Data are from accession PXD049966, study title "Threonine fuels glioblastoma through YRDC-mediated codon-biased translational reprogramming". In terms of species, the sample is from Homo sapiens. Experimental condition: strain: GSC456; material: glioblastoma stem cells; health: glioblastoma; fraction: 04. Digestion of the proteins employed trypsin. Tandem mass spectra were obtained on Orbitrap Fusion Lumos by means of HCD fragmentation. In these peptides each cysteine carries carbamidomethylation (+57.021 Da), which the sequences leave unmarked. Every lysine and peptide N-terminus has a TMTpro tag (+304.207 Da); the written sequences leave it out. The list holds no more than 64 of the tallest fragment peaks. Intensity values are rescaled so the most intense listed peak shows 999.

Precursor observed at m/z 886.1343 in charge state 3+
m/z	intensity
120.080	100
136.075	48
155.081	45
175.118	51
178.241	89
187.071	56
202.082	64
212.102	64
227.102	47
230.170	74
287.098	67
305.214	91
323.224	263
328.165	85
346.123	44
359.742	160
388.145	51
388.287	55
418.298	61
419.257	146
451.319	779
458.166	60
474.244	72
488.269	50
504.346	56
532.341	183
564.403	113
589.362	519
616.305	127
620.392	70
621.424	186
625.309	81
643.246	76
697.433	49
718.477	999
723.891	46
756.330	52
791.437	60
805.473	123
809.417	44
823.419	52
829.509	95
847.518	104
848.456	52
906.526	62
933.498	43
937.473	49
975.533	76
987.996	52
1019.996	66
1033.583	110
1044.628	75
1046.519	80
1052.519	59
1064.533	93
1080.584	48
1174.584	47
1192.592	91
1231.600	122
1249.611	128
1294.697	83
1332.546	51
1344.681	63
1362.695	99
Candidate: NIGW(+15.99)GTDQGIGGFGEEPGIK, fairly confident, 90%
Chemical formula: C106[13C]14H184N26[15N]4O37
Calculated mass: 2655.3790 Da
Mass error: +0.8 ppm
Matched intensity: 65%
Bonds covered: 15 of 19
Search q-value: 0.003
Taxon: Homo sapiens
Precursor neutral mass: 2655.381 Da
Residues whose order the peaks leave open: T6-D7, G11-F13, G14-E15
Ion assignments: [(120.080, "imm F"), (155.081, "PG internal"), (187.071, "GE internal"), (227.102, "EP internal"), (305.214, "cleaved tag"), (359.742, "y4++"), (419.257, "b1"), (451.319, "y1"), (504.346, "a2"), (532.341, "b2"), (564.403, "y2"), (589.362, "b3"), (621.424, "y3"), (718.477, "y4"), (791.437, "b4"), (829.509, "y5-H2O"), (847.518, "y5"), (848.456, "b5"), (1033.583, "y7"), (1046.519, "b7-H2O"), (1064.533, "b7"), (1174.584, "b8-H2O"), (1192.592, "b8"), (1231.600, "b9-H2O"), (1249.611, "b9"), (1294.697, "y10"), (1344.681, "b10-H2O"), (1362.695, "b10")]